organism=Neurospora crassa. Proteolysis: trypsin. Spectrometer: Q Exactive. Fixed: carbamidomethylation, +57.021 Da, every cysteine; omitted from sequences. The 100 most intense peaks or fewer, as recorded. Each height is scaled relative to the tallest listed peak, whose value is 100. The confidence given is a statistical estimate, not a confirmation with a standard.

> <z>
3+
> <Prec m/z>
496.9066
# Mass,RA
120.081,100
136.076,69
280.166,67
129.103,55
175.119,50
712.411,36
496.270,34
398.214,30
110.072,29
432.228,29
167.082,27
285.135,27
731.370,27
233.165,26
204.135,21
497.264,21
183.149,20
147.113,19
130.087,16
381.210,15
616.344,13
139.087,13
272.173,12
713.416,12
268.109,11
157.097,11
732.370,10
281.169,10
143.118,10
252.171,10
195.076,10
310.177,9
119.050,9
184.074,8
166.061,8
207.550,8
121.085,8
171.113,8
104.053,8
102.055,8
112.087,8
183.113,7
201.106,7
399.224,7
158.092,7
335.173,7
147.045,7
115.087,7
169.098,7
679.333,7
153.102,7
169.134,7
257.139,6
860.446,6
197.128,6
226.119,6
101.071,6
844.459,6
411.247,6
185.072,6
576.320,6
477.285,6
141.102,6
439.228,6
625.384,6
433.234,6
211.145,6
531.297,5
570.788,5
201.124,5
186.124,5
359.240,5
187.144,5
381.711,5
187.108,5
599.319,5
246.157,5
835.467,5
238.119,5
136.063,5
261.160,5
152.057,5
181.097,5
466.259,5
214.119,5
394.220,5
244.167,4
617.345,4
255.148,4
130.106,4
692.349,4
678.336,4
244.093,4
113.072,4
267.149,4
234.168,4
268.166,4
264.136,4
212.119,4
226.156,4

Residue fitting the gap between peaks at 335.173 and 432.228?
That is a gap of 97.055, so it matches proline (P) (residue mass 97.053).

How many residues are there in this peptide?
Residues: 14.

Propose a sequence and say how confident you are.
  FHPIGAS[+79.9663]PAVPMGK (0.99)

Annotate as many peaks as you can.
ion	m/z
Imm-F	120.081
y1-H2O	129.103
Imm-H	110.072
y4	432.228
b2	285.135
y2	204.135
y1	147.113
y1-NH3	130.087
Imm-F isotope	121.085
Imm-M	104.053
y3	335.173
a2	257.139
b9-H3PO4	860.446
y4 isotope	433.234
y5	531.297
y2-H2O	186.124
y2-NH3	187.108
y1-H2O isotope	130.106
b7-H3PO4	692.349
internal PIG	268.166